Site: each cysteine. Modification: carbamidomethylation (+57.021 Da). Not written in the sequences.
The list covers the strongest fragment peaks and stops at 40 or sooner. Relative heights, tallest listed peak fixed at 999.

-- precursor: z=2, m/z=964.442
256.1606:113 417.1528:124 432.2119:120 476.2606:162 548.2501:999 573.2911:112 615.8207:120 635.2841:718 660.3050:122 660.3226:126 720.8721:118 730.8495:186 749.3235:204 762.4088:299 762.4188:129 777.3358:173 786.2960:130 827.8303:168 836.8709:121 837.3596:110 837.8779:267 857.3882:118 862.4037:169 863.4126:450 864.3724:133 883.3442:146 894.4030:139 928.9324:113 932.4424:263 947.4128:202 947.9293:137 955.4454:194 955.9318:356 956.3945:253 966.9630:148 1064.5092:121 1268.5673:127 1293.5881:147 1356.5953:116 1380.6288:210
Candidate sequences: {"AAITTDSGM[+15.9949]TTLNSPCSGK": "99%"}
Theoretical neutral mass: 1926.8663 Da
Bonds covered: 9 of 18
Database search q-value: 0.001
Taxon: Candidatus Lokiarchaeum
Neutral mass: 1926.869 Da
Fragment ions: b3+ at 256.16, y5+ at 548.25, b6+ at 573.29, y6+ at 635.28, b7+ at 660.32, y7+ at 749.32, y15-H2O++ at 777.34, y16++ at 836.87, y8+ at 862.40, b9+ at 864.37, y18++ at 928.93, p-CH4SO++ at 932.44, b10-H2O+ at 947.41, p-H2O++ at 955.45, p-NH3++ at 955.93, y10+ at 1064.51, y12+ at 1268.57, b13+ at 1293.59, b14+ at 1380.63

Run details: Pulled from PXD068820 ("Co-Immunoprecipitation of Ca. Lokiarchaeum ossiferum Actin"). The sample material stems from Candidatus Lokiarchaeum ossiferum. Conditions of this sample: material: formaldehyde-crosslinked cell lysate; treatment: IgG beads (control); extract: immunoprecipitation, on-bead digest. Proteolysis: trypsin. Spectrometer: timsTOF HT.